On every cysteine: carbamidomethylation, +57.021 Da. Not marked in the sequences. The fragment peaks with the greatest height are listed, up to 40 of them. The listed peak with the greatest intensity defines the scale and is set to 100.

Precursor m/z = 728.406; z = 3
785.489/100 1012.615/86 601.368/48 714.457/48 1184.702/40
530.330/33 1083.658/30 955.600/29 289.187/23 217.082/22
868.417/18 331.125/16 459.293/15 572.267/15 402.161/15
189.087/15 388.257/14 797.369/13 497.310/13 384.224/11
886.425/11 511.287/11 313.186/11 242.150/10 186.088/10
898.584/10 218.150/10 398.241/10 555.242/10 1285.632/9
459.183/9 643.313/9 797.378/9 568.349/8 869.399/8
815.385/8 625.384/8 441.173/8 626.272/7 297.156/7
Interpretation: SENAGIAATAITAGGIALAAAVAAK (prob. 99%)
Molecular formula: C94H163N27O32; Monoisotopic mass: 2182.1957 Da; Matched intensity: 88%; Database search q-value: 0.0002
Peak identities: 218.150: y2, 289.187: y3, 388.257: y4, 459.293: y5, 530.330: y6, 601.368: y7, 714.457: y8, 785.489: y9, 955.600: y11, 1012.615: y12, 1083.658: y13, 1184.702: y14, 217.082: b2, 331.125: b3, 402.161: b4, 459.183: b5, 572.267: b6, 643.313: b7, 815.385: b9, 886.425: b10, 1285.632: b15, 441.173: b5-H2O, 555.242: b6-NH3, 626.272: b7-NH3, 797.378: b9-H2O, 868.417: b10-H2O, 869.399: b10-NH3, 189.087: a2, 186.088: internal-NA, 242.150: internal-AGI, 313.186: internal-AGIA

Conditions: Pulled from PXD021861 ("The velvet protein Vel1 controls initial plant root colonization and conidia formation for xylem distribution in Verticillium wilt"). Sample species: Verticillium dahliae JR2. The sample: strain: JR2; material: mycelium; medium: potato dextrose medium; time: 72 h growth; extract: GFP-Trap affinity pull-down. The peptides result from digestion with trypsin. The spectra were recorded on Q Exactive HF. The peak lists were processed by MaxQuant, which moves fragments of known charge to their 1+ m/z.